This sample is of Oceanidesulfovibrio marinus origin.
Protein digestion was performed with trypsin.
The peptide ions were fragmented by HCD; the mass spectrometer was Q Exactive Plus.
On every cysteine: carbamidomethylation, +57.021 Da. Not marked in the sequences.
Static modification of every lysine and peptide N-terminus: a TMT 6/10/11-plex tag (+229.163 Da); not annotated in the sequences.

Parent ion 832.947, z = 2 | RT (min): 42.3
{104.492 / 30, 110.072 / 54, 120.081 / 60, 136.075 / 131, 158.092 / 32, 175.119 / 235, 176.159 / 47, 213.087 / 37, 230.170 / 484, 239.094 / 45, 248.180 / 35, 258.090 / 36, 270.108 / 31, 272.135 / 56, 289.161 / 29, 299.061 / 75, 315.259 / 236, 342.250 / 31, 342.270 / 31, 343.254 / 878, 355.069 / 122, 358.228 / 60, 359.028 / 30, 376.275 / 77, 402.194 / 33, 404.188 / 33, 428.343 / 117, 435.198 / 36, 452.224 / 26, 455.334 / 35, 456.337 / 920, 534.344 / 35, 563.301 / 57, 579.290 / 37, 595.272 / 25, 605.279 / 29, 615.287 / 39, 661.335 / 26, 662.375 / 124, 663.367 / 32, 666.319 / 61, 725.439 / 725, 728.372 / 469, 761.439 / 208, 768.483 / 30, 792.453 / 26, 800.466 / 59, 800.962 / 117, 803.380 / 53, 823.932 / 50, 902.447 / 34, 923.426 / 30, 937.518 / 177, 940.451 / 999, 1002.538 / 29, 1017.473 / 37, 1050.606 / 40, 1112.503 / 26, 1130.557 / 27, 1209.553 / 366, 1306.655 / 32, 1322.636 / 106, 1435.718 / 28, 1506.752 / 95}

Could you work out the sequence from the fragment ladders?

For the precursor at m/z 832.947 in charge state 2+, the neutral mass is 1663.879 Da.

With water plus a proton (19.018) as the starting point, the y ladder from the C-terminus reads:
y1 175.119: +156.101 = R
y2 289.161: +114.042 = N
y3 452.224: +163.063 = Y
y4 615.287: +163.063 = Y
y5 728.372: +113.085 = L/I
y7 940.451: +212.079 = a gap that may be D + P (this step gives no order)
y9 1112.503: +172.052 = a gap that may be D + G (this step gives no order)
y10 1209.553: +97.050 = P
y11 1322.636: +113.083 = L/I
Gap between the last y ion and the whole peptide (MH+): 342.25 = L/I with the terminal +229.16

b series from the N-terminal end, starting value H+ (1.007):
b1 343.254: +342.247 = L/I with the terminal +229.16
b2 456.337: +113.083 = L/I
b? 725.439: +269.102 = an open gap
b? 937.518: +212.079 = a gap that may be D + P (this step gives no order)
b? 1050.606: +113.088 = L/I

Putting the steps together: LLP[172.052][212.079]LYYNR. This is not a full sequence. Any L could be I.

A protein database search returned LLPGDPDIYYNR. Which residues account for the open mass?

GD weighs 172.048, for the gap of 172.052.
PD weighs 212.080, for the gap of 212.079.
Total: 1663.877 Da calculated, 1663.879 Da from the precursor.

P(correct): 0.99
Peaks accounted for:
940.451  y7
456.337  b2
343.254  b1
725.439  b5
230.170  tag ion
728.372  y5
1209.553  y10
315.259  a1
175.119  y1
937.518  b7
136.075  Imm-Y
428.343  a2
1322.636  y11
272.135  y2-NH3
823.932  precursor-H2O^2+
1050.606  b8
615.287  y4
213.087  int. DP
435.198  y3-NH3
158.092  y1-NH3
270.108  int. PGD
923.426  y7-NH3
605.279  y10^2+
289.161  y2
452.224  y3
1112.503  y9
595.272  int. PGDPDI